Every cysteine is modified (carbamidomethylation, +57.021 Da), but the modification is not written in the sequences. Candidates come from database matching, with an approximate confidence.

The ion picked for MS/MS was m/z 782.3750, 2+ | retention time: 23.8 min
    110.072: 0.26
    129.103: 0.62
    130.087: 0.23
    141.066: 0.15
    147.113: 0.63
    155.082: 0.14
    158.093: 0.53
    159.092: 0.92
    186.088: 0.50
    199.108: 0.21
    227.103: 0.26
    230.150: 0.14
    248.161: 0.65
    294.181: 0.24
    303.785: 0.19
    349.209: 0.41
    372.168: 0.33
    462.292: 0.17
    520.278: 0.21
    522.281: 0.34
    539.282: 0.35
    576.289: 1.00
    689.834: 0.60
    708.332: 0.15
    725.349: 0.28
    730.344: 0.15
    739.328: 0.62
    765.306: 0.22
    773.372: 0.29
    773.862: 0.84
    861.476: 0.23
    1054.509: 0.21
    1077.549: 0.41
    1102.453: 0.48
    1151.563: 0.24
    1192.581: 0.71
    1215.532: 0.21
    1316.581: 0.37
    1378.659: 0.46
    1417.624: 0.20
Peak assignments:
| m/z | ion |
|---|---|
| 129.103 | y(1)-H2O |
| 130.087 | y(1)-NH3 |
| 147.113 | y(1) |
| 158.093 | a(2) |
| 159.092 | imm. W |
| 186.088 | b(2) |
| 230.150 | y(2)-H2O |
| 248.161 | y(2) |
| 349.209 | y(3) |
| 372.168 | b(3) |
| 462.292 | y(4) |
| 539.282 | y(10) 2+ |
| 689.834 | y(12) 2+ |
| 725.349 | y(13) 2+ |
| 773.372 | parent-H2O 2+ |
| 773.862 | parent-NH3 2+ |
| 861.476 | y(8) |
| 1077.549 | y(10) |
| 1102.453 | b(10) |
| 1192.581 | y(11) |
| 1215.532 | b(11) |
| 1316.581 | b(12) |
| 1378.659 | y(12) |
| 1417.624 | b(13) |
Proposed peptide: NAWDSEGRGEITTK
Est. probability: 99%
Chemical formula: C65H102N20O25
Calculated mass: 1562.7325 Da
Error: +1.9 ppm
Share of listed intensity explained: 70%
Cleavages seen: 9 of 13
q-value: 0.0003
Protein: Calmodulin-like protein 12 (LOC116305655, A0A6P8IVY0)
Position in protein: 271-284

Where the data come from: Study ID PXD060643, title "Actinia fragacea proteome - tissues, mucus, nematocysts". Organism: Actinia fragacea. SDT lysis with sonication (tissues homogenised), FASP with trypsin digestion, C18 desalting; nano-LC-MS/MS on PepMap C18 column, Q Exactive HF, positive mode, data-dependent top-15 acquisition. Sample conditions: extract: SDT buffer protein extract, trypsin digest. The sample was digested using trypsin. Tandem mass spectra were obtained on Q Exactive HF by means of HCD fragmentation.